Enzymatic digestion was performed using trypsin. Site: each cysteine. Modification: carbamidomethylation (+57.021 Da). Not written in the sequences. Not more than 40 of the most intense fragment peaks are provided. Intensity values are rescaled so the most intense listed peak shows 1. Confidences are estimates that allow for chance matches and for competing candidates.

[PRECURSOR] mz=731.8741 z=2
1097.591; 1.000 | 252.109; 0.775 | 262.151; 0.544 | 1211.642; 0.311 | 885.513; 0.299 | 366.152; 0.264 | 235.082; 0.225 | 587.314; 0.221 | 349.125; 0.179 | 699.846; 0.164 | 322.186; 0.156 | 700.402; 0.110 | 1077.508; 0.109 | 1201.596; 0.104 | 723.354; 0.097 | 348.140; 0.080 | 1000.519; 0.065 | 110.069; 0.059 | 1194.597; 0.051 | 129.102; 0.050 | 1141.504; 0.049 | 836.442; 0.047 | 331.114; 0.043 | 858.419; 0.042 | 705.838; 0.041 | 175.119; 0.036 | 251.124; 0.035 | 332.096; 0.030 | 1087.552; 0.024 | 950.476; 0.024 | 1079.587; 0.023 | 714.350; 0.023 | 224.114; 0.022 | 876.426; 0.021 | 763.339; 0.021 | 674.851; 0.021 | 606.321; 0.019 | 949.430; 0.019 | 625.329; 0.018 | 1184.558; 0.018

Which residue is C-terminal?
It is arginine (R).

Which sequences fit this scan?
NHNPDGKLPLDSR
How sure: secure

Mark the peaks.
110.069 [immonium H] | 175.119 [y1] | 224.114 [a2] | 235.082 [b2-NH3] | 252.109 [b2] | 262.151 [y2] | 348.140 [b3-H2O] | 349.125 [b3-NH3] | 366.152 [b3] | 587.314 [y5] | 606.321 [y11++] | 674.851 [y12++] | 700.402 [y6] | 723.354 [precursor-NH3++] | 858.419 [b8-H2O] | 876.426 [b8] | 885.513 [y8] | 1079.587 [y10-H2O] | 1097.591 [y10] | 1184.558 [b11-NH3] | 1201.596 [b11] | 1211.642 [y11]